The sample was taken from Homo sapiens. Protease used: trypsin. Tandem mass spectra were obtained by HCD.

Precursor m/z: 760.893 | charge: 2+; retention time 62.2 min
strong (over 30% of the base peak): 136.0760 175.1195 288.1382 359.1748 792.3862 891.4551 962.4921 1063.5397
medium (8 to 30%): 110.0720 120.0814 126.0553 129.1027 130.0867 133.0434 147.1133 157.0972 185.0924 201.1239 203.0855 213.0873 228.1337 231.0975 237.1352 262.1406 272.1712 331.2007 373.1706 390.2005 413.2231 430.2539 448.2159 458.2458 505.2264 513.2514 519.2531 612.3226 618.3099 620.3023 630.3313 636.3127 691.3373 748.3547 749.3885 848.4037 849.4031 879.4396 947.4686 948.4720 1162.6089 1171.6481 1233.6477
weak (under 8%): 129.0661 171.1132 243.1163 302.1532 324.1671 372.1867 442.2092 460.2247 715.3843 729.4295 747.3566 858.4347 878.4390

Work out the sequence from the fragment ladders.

The neutral mass of the precursor (m/z 760.893, 2+) is 1519.771 Da.

The y series is read from the C-terminus and starts from water plus a proton (19.018):
y1 175.1195: +156.1017 = R
y ion 448.2159: +273.0964 = a gap consistent with C(+57.02) + L/I, or S + W
y ion 519.2531: +71.0372 = A
y ion 620.3023: +101.0492 = T
y ion 691.3373: +71.0350 = A
y ion 792.3862: +101.0489 = T
y ion 891.4551: +99.0689 = V
y ion 962.4921: +71.0370 = A
y ion 1063.5397: +101.0476 = T
y ion 1162.6089: +99.0692 = V
y ion 1233.6477: +71.0388 = A
Whole peptide (MH+) minus the last y ion: 287.13 = a gap consistent with M + R, or T + W

For the b series, read from the N-terminus and start from a proton (1.007):
b ion 157.0972: +156.0899 = a gap consistent with R, or G + V
b ion 288.1382: +131.0410 = M
b ion 359.1748: +71.0366 = A
b ion 458.2458: +99.0710 = V
b ion 630.3313: +172.0855 = a gap consistent with A + T

That gives [156.0899]MAVTAVTATA[273.0964]R; these steps do not settle the rest.

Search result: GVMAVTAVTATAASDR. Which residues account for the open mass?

156.0899 Da is GV, whose residues add up to 156.090.
273.0964 Da is ASD, whose residues add up to 273.096.
Whole peptide: calculated 1519.766 Da, measured 1519.771.

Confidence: very strong, 99%
Interpreted peaks: 1063.54 y11, 792.39 y8, 891.46 y9, 359.17 b4, 962.49 y10, 288.14 b3, 175.12 y1, 691.34 y7, 129.10 a2, 620.30 y6, 1162.61 y12, 201.12 internal VT, 157.10 b2, 1233.65 y13, 458.25 b5, 630.33 b7, 612.32 b7-H2O, 203.09 internal MA, 519.25 y5, 448.22 y4, 302.15 internal VMA, 171.11 internal AV
Apparently also in the isolation window: VHSPSGALEEC[Carbamidomethyl]YVTEIDQDK (3+, m/z 759.68): 147.11 y1, 237.14 b2, 262.14 y2, 324.17 b3, 390.20 y3, 505.23 y4, 618.31 y5, 636.31 b7, 747.36 y6, 848.40 y7, 878.44 b9, 947.47 y8